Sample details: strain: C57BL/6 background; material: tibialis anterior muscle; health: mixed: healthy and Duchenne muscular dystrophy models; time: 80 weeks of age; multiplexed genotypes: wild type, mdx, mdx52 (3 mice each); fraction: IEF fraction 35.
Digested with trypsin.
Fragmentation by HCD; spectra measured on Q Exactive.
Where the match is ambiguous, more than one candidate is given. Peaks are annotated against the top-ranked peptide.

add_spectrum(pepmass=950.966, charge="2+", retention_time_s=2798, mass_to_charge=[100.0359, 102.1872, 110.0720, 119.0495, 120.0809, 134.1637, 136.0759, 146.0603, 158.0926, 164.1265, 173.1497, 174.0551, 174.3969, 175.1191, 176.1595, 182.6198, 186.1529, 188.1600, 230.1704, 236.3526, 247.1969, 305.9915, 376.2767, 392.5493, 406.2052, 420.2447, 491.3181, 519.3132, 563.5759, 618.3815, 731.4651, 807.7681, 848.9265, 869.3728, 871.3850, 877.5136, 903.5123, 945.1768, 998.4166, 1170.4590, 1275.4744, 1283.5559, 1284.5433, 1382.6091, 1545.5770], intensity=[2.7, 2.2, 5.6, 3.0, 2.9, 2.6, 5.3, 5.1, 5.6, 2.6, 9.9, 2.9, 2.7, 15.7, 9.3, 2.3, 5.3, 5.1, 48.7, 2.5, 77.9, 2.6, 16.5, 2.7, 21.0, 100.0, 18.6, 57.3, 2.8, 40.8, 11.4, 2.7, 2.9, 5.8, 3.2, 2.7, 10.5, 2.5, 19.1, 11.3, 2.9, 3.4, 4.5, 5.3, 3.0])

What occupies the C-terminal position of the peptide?
Arginine (R)

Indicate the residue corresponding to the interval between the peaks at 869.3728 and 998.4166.
Gap 129.0438: glutamate (E), residue mass 129.0426.

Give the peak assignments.
  175.1191 y1
  406.2052 y4
  869.3728 y8
  998.4166 y9
  1170.4590 y11
  1283.5559 y12
  1382.6091 y13
  420.2447 b1
  519.3132 b2
  618.3815 b3
  731.4651 b4
  903.5123 b6
  158.0926 y1-NH3
  491.3181 a2
  136.0759 immonium Y
  230.1704 cleaved tag

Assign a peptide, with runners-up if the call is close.
[+229.1629]-W[+3.9949]VVIGDENYGEGSSR 0.90

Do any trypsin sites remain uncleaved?
None.

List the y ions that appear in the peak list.
y1, y4, y8, y9, y11, y12 and y13.

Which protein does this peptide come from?
Aconitate hydratase, mitochondrial (Aco2, Q99KI0), residues 657 to 671.

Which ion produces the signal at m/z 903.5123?
The m/z 903.5123 peak is b6, meaning the first 6 residues (WVVIGD), charge 1+.